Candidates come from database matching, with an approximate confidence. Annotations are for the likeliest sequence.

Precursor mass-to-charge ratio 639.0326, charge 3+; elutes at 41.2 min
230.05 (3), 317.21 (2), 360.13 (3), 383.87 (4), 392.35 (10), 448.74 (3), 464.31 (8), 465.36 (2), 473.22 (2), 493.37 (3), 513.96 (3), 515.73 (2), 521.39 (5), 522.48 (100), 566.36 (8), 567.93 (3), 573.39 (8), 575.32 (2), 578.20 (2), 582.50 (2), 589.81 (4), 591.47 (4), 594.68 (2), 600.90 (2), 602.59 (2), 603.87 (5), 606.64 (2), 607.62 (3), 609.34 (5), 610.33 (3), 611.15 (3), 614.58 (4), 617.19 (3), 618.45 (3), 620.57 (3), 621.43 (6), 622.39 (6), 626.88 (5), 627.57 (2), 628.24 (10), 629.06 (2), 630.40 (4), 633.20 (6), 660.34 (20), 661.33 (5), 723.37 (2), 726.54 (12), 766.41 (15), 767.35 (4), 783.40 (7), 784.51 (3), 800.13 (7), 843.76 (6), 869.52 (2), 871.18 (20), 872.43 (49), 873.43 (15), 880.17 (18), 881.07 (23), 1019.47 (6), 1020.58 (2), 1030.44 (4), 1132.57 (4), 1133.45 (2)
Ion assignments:
317.21  b1
392.35  y6++
448.74  y7++
464.31  b2
465.36  b2 isotope
522.48  y8++
628.24  y10++
660.34  b4
661.33  b4 isotope
726.54  y12++
766.41  y6-NH3
767.35  y6-NH3 isotope
783.40  y6
784.51  y6 isotope
800.13  y13++
871.18  b13++
872.43  b6
873.43  b6 isotope
1019.47  b7
1020.58  b7 isotope
1132.57  b8
1133.45  b8 isotope
Proposed peptide: (tmt)-SFPVPDFLPNQLRR
Reliability: 99%
Also possible: n/a
Modifications: a TMT 6/10/11-plex tag on the N-terminus
Molecular formula: C86[13C]4H140N23[15N]O22
Error: +4.2 ppm
Explained intensity: 63%
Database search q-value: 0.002
Source protein: Prolyl 3-hydroxylase 3 (P3H3, Q8IVL6)
Species: Homo sapiens
Measured neutral mass: 1914.076 Da

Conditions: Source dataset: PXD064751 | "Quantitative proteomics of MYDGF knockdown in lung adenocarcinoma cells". This sample is of Homo sapiens origin. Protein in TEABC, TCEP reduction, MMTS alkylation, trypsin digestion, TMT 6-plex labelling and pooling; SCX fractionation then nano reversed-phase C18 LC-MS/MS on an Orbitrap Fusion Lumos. Proteins were digested with trypsin. Peptides were fragmented with CID and the spectra were recorded on Orbitrap Fusion Lumos. Fragments were measured at unit resolution, so match them within 0.5 m/z.